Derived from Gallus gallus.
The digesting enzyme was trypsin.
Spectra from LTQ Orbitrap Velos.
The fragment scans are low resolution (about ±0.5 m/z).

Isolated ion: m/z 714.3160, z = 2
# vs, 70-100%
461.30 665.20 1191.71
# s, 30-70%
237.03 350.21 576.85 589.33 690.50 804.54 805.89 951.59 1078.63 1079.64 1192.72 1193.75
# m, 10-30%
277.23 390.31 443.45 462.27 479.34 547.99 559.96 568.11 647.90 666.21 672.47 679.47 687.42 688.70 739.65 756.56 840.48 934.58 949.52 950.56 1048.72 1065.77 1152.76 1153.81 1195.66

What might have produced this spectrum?
VHIENYYC[Carbamidomethyl]DSK - 99%

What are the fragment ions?
237.03 (b(2)) | 350.21 (b(3)) | 461.30 (b(4)-18) | 462.27 (b(4)-18 isotope) | 479.34 (b(4)) | 665.20 (y(10)^2+) | 672.47 (y(5)) | 739.65 (b(6)-17) | 756.56 (b(6)) | 949.52 (y(7)) | 1078.63 (y(8)) | 1191.71 (y(9)) | 1192.72 (y(9) isotope)